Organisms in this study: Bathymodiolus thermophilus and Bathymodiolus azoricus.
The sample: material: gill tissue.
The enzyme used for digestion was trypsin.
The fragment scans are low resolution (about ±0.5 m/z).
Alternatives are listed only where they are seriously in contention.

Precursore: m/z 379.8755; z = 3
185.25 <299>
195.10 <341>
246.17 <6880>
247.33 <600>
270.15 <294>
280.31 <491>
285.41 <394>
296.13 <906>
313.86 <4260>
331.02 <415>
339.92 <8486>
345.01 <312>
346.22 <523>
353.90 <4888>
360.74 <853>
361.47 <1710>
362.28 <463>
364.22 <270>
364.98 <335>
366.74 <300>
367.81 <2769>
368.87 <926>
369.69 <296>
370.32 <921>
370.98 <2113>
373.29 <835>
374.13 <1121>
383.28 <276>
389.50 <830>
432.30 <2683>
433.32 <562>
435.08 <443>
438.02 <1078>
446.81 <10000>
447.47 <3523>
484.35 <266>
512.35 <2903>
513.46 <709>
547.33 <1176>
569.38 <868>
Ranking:
- LRLEGHADAR [very strong]
Mass error: -0.3 ppm
Cleavages seen: 6 of 9
Peak assignments:
  246.17 y(2)
  270.15 b(2)
  313.86 y(6)(2+)
  353.90 b(6)(2+)
  374.13 precursor-18(3+)
  383.28 b(3)
  389.50 b(7)(2+)
  432.30 y(4)
  433.32 y(4) M+1
  446.81 b(8)(2+)
  512.35 b(4)
  513.46 b(4) M+1
  569.38 b(5) or y(5)